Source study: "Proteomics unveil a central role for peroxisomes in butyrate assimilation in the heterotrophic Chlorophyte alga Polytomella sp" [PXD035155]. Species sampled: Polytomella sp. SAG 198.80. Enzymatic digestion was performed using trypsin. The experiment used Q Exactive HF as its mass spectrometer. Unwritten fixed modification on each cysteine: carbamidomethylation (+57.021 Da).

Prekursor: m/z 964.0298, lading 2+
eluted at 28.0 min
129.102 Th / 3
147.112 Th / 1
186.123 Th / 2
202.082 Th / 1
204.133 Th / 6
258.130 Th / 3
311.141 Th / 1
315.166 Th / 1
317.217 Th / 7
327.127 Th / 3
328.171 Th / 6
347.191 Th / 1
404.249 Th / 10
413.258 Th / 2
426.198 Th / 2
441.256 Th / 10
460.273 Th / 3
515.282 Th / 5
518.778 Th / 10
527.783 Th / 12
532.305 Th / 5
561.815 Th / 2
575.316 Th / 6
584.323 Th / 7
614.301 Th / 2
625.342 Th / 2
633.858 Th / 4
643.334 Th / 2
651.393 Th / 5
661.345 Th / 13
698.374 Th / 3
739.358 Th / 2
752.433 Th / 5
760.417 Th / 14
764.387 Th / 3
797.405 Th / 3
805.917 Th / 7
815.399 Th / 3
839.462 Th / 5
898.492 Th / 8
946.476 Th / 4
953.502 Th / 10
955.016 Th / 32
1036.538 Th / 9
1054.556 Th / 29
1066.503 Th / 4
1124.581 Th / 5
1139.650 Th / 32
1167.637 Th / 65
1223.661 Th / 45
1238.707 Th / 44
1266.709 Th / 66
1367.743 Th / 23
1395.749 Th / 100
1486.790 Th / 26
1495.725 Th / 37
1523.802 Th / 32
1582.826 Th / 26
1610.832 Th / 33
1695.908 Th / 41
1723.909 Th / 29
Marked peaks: 129.102 (y1-H2O) | 147.112 (y1) | 186.123 (y2-H2O) | 202.082 (int(SN)) | 204.133 (y2) | 311.141 (b3-NH3) | 317.217 (y3) | 328.171 (b3) | 404.249 (y4) | 413.258 (a4) | 441.256 (b4) | 515.282 (y5-NH3) | 518.778 (b10-H2O^2+) | 527.783 (b10^2+) | 532.305 (y5) | 575.316 (b11-H2O^2+) | 584.323 (b11^2+) | 625.342 (b12-NH3^2+) | 633.858 (b12^2+) | 643.334 (y6-H2O) | 651.393 (b6) | 661.345 (y6) | 698.374 (b13^2+) | 752.433 (b7) | 760.417 (y7) | 797.405 (b15-NH3^2+) | 805.917 (b15^2+) | 839.462 (b8) | 953.502 (b9) | 955.016 (prec-H2O^2+) | 1036.538 (b10-H2O) | 1054.556 (b10) | 1139.650 (a11) | 1167.637 (b11) | 1238.707 (a12) | 1266.709 (b12) | 1395.749 (b13) | 1486.790 (y14) | 1523.802 (b14) | 1610.832 (b15) | 1723.909 (b16)
Rank 1: GNRIPLTSNTIVEQSLGK
Est. probability: 0.99
Mods: none | Elemental formula: C82H143N25O28 | Precursor error: -4.4 ppm | Protein match: 60S ribosomal protein L7 (PPAR00522_LOCUS6996, A0A7S0YHE6) | Order not fixed by the main ion series: G1-R3, P5-L6